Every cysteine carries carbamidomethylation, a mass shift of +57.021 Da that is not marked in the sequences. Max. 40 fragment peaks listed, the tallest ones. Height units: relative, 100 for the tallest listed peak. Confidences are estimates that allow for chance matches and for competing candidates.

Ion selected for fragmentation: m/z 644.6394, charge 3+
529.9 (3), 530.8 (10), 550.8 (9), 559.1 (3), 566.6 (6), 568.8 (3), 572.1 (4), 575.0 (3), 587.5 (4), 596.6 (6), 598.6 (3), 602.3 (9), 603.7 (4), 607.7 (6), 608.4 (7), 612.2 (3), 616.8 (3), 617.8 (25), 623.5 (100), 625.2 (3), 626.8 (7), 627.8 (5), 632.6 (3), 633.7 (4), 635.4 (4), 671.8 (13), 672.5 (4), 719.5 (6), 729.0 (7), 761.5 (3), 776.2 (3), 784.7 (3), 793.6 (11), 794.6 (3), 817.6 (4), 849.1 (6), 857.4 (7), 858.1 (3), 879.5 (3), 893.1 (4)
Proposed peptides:
#1 M[+15.9949]AQENPKM[+15.9949]HNSEISKR - high
PTMs: oxidation on M1 and oxidation on M8; Calculated mass: 1930.8989 Da; Precursor error: -1.3 ppm
Ion assignments:
mz,ion
623.5,y10(2+)
671.8,y11(2+)
719.5,y6
793.6,y13(2+)

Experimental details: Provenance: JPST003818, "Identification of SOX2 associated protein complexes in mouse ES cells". Taxon: Mus musculus. Whole-cell extracts; tandem affinity purification with anti-Flag M2 then anti-HA agarose; SDS-PAGE with silver staining; band excision; LC-MS/MS on LTQ Orbitrap Velos Pro. Sample conditions: strain: E14 embryonic stem cells; material: whole-cell extract; genotype: stable expression of Flag-HA-tagged SOX2; treatment: pull-down bait: Flag-HA-SOX2; extract: tandem affinity purification (anti-Flag M2, anti-HA), SDS-PAGE gel band. Enzymatic digestion was performed using trypsin. These spectra were measured on LTQ Orbitrap Velos Pro. MS2 resolution: low (0.5 m/z tolerance).